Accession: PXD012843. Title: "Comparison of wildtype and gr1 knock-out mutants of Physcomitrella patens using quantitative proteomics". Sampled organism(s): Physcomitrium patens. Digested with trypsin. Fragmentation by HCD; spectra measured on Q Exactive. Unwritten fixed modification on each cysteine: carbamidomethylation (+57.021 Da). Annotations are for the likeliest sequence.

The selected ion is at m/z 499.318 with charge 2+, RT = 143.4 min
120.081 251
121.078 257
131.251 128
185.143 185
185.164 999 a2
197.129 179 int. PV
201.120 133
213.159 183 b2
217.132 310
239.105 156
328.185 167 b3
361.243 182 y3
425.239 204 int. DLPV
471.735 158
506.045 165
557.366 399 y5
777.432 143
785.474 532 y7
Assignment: VLDLPVLTK (prob. 0.98)
Mods: none | Molecular formula: C47H84N10O13 | Calculated monoisotopic mass: 996.6219 Da | Explained intensity: 60% | Cleavages seen: 4 of 8 | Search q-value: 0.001 | Taxon: Physcomitrium patens | Precursor neutral mass: 996.621 Da